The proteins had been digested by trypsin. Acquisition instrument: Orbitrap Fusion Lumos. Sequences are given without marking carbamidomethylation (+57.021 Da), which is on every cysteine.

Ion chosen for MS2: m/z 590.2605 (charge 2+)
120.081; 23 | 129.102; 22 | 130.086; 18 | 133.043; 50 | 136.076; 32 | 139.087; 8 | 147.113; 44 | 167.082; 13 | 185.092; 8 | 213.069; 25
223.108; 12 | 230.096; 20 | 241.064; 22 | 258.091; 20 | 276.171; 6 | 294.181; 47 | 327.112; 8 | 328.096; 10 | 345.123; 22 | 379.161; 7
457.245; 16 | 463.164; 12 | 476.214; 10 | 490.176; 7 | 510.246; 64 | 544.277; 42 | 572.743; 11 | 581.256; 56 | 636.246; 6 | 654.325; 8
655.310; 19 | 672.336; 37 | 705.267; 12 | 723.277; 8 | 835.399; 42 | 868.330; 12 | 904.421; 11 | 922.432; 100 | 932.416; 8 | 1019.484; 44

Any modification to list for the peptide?
No modifications to list.

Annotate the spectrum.
ion	m/z
y1 +K	147.113
y2 +F	294.181
y3 +Y	457.245
y4 +S	544.277
y5 +Q	672.336
y6 +Y	835.399
y7 +S	922.432
y8 +P	1019.484
y8 2+	510.246
b2 +CP	258.091
b3 +S	345.123
b5 +YQ	636.246
b6 +S	723.277
y1-H2O	129.102
y1-NH3	130.086
y2-H2O	276.171
y5-H2O	654.325
y5-NH3	655.310
y7-H2O	904.421
b3-H2O	327.112
b4-H2O	490.176
b6-H2O	705.267
b7-H2O	868.330
a1	133.043
a2	230.096
precursor-H2O 2+	581.256
int PS-H2O	167.082
int PS	185.092
int SYQ	379.161
int PSYQ	476.214
immonium F	120.081
immonium Y	136.076

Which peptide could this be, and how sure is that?
CPSYQSYFK
Posterior probability: 0.99